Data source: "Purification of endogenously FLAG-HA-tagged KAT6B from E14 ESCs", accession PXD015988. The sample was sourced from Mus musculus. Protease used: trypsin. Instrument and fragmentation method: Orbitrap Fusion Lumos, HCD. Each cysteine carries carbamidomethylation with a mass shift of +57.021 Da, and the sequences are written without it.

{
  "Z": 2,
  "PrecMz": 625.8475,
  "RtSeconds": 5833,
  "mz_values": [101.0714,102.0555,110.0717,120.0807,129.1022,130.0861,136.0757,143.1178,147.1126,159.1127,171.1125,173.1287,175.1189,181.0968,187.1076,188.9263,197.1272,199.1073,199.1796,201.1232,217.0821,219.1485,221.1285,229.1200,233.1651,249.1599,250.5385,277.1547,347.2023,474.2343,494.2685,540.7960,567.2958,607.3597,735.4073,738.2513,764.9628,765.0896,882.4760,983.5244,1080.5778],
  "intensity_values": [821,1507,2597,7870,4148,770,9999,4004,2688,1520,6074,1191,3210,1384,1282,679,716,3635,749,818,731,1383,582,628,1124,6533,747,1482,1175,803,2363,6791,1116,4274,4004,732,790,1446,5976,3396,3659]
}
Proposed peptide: VAPTFQLFATR, 0.99
Mods: none
Elemental formula: C59H91N15O15
Precursor error: -1.2 ppm
Bond coverage: 8 of 10
Order taken from the database: V1-A2, A9-T10
Annotation: 101.0714: immonium Q, 120.0807: immonium F, 143.1178: a2, 171.1125: b2, 175.1189: y1, 181.0968: int(PT-18), 199.1073: int(PT), 347.2023: y3, 474.2343: int(PTFQ), 494.2685: y4, 540.7960: y9^2, 607.3597: y5, 735.4073: y6, 882.4760: y7, 983.5244: y8, 1080.5778: y9